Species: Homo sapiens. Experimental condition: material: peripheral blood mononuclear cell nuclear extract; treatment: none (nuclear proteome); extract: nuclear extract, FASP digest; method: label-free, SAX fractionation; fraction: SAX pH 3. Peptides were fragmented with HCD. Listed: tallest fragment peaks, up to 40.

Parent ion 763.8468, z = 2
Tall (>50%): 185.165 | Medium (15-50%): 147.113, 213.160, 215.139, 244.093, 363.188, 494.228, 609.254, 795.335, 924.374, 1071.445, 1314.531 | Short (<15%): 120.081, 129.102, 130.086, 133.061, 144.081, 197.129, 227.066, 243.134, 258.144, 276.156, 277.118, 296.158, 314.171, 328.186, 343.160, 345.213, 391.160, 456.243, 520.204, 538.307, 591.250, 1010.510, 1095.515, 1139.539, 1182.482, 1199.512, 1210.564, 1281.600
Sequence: LVDQFEWDMSEK
Reliability: 99%
Modified residues: none
Molecular formula: C68H99N15O23S
Monoisotopic mass: 1525.6759 Da
Precursor mass error: +2.1 ppm
Bond coverage: 10 of 11
Protein match: SWI/SNF-related matrix-associated actin-dependent regulator of chromatin subfamily B member 1 (SMARCB1, Q12824)
Residues: 275-286
Species: Homo sapiens
Measured neutral mass: 1525.679 Da
Order not fixed by the main ion series: L1-V2
Peak identities:
185.165	a2
1314.531	y10
213.160	b2
1071.445	y8
924.374	y7
244.093	int(DQ)
795.335	y6
494.228	y4
609.254	y5
363.188	y3
147.113	y1
328.186	b3
129.102	y1-H2O
120.081	imm(F)
343.160	int(VDQ)
591.250	y5-H2O
130.086	y1-NH3
520.204	int(DQFE)
1199.512	y9
1182.482	y9-NH3
258.144	y2-H2O
276.156	y2
391.160	int(DQF)
277.118	int(FE)
456.243	b4